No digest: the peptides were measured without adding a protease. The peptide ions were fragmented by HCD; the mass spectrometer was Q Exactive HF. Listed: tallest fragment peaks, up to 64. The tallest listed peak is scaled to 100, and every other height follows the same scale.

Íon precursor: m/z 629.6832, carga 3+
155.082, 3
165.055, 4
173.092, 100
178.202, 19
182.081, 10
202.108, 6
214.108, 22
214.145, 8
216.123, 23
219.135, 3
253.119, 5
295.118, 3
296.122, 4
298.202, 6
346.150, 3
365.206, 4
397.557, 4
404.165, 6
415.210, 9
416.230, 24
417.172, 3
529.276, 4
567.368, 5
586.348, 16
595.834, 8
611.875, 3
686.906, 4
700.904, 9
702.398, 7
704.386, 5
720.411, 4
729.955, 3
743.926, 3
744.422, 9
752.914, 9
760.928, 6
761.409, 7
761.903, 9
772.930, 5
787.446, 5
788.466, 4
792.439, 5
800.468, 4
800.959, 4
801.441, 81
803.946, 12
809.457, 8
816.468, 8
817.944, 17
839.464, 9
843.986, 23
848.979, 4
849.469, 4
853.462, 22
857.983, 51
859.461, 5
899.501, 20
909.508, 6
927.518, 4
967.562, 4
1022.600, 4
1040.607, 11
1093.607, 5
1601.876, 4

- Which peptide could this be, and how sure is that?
  DARSVKLEPPPPLSGGLPG - 0.99

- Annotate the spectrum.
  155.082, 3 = y2-H2O
165.055, 4 = unknown
173.092, 100 = y2
178.202, 19 = unknown
182.081, 10 = unknown
202.108, 6 = unknown
214.108, 22 = unknown
214.145, 8 = unknown
216.123, 23 = unknown
219.135, 3 = unknown
253.119, 5 = unknown
295.118, 3 = unknown
296.122, 4 = unknown
298.202, 6 = unknown
346.150, 3 = unknown
365.206, 4 = unknown
397.557, 4 = unknown
404.165, 6 = unknown
415.210, 9 = unknown
416.230, 24 = unknown
417.172, 3 = unknown
529.276, 4 = b5
567.368, 5 = unknown
586.348, 16 = unknown
595.834, 8 = b11++
611.875, 3 = unknown
686.906, 4 = unknown
700.904, 9 = b13++
702.398, 7 = unknown
704.386, 5 = unknown
720.411, 4 = unknown
729.955, 3 = unknown
743.926, 3 = unknown
744.422, 9 = b14++
752.914, 9 = unknown
760.928, 6 = unknown
761.409, 7 = unknown
761.903, 9 = unknown
772.930, 5 = b15++
787.446, 5 = unknown
788.466, 4 = unknown
792.439, 5 = b16-H2O++
800.468, 4 = unknown
800.959, 4 = unknown
801.441, 81 = b16++
803.946, 12 = unknown
809.457, 8 = unknown
816.468, 8 = unknown
817.944, 17 = unknown
839.464, 9 = unknown
843.986, 23 = unknown
848.979, 4 = b17-H2O++
849.469, 4 = b17-NH3++
853.462, 22 = unknown
857.983, 51 = b17++
859.461, 5 = unknown
899.501, 20 = b8
909.508, 6 = unknown
927.518, 4 = unknown
967.562, 4 = unknown
1022.600, 4 = unknown
1040.607, 11 = unknown
1093.607, 5 = b10
1601.876, 4 = b16

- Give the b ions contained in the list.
  b5, b8, b10, b11, b13, b14, b15, b16 and b17.